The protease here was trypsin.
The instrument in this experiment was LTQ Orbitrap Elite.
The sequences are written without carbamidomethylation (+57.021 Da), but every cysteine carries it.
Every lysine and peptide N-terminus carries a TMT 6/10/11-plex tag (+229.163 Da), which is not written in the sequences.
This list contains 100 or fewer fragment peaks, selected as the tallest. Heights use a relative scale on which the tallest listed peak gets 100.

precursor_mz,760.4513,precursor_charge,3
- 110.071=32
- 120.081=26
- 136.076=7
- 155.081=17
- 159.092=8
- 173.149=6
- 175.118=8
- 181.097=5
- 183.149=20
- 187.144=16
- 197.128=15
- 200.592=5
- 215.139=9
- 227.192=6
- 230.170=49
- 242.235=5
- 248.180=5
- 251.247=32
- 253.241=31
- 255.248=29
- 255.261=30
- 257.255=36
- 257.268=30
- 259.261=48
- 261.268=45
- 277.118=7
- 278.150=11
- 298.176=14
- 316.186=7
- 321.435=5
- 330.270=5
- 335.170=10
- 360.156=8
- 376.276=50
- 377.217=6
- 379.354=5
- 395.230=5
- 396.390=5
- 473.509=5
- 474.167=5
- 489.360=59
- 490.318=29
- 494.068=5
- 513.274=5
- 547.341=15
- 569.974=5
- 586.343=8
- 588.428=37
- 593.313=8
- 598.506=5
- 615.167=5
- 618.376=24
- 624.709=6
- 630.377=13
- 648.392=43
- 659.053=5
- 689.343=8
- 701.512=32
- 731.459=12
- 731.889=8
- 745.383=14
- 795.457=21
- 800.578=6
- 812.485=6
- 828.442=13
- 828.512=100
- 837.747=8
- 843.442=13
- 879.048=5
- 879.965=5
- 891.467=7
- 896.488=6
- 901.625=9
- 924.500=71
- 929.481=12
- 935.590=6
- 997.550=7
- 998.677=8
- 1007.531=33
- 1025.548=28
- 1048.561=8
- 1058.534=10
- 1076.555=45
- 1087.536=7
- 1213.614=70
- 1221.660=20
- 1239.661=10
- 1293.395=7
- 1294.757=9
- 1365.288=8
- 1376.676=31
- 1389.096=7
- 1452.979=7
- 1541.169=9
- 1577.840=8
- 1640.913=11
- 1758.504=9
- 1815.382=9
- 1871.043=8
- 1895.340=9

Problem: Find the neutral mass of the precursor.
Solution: From (m/z − 1.00728) × 3 we get 2278.332 Da.

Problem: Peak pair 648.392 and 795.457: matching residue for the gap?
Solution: The observed gap, 147.065, agrees with the residue mass of phenylalanine (F), 147.068.

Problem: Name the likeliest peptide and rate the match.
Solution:
  GFLTFETITLVPLQNK: high, 99%

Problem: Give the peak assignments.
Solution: 828.512: y5 | 924.500: b6 | 376.276: y1 | 230.170: whole tag | 648.392: b4 | 1007.531: b7-H2O | 490.318: y2 | 1025.548: b7 | 120.081: F immonium | 618.376: y3 | 795.457: b5 | 1221.660: b9-H2O | 547.341: b3 | 298.176: internal TIT-H2O | 630.377: b4-H2O | 731.459: y4 | 997.550: a7 | 316.186: internal TIT
Apparently also in the isolation window: AIGDQNTFHYILTAIGPPTVLVIK, 4+, precursor 760.70. Ions: 489.360: y2 | 588.428: y3 | 701.512: y4 | 800.578: y5 | 828.442: b6 | 901.625: y6 | 929.481: b7 | 998.677: y7 | 1076.555: b8 | 1213.614: b9 | 1376.676: b10